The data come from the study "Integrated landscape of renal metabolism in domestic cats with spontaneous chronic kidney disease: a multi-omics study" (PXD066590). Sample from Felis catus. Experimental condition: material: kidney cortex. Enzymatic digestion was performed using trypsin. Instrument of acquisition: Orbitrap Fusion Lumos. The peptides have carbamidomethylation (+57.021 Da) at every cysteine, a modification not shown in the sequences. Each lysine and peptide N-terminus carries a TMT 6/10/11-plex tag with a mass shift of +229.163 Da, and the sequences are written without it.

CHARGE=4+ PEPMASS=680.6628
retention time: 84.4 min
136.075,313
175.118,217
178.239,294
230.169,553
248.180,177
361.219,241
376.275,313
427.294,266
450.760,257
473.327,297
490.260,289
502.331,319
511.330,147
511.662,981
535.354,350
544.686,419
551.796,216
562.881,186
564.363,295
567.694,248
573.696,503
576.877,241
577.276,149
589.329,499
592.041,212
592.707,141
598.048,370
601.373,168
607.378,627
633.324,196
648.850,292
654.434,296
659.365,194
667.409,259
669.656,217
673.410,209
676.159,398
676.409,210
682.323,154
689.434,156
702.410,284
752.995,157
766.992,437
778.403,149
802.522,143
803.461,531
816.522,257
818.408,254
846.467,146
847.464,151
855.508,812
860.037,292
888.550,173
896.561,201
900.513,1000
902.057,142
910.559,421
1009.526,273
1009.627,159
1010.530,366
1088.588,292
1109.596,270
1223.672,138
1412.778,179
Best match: YTKKVPQVSTPTLVEVSR (high)
Molecular formula: C115[13C]12H214N27[15N]3O34 | Explained intensity: 52% | Cleavages seen: 11 of 17 | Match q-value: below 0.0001 | Stretches of unproven order: Y1-V5, P6-Q7, V16-S17
Labelled peaks:
ion	m/z
imm Y	136.075
y1	175.118
tag ion	230.169
y3	361.219
y8++	450.760
y4	490.260
b7+++	511.662
b8+++	544.686
b9+++	573.696
y5	589.329
b10+++	607.378
b5++	654.434
b12+++	673.410
precursor-H2O++++	676.159
precursor-NH3++++	676.409
y6	702.410
b7++	766.992
y7	803.461
b8++	816.522
b9++	860.037
y8	900.513
b10-NH3++	902.057
b10++	910.559
y10	1088.588
y13	1412.778